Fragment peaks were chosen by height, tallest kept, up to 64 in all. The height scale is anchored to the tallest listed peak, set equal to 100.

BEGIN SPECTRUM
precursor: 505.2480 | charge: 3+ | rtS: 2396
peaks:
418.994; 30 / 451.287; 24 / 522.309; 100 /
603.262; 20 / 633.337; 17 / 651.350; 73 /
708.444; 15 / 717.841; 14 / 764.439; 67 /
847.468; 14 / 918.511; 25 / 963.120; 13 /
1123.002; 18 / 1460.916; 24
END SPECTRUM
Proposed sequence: SDETVAM(ox)IEAYLR
Reliability: 90%
Chemical formula: C64H104N16O24S
Theoretical neutral mass: 1512.7130 Da
Intensity explained: 64%
Observed mass: 1512.722 Da
Order not fixed by the main ion series: S1-A6, A10-R13
Fragment annotation:
- y4, 522.309
- y5, 651.350
- y6, 764.439
- b6, 603.262
- y5-H2O, 633.337
- y7-CH4SO, 847.468

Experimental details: Origin (species): Arabidopsis thaliana. Sample details: strain: Col-0; time: 2.5 weeks growth; medium: soil, 16 hour photoperiod. The proteins had been digested by trypsin. Data acquired on Q Exactive.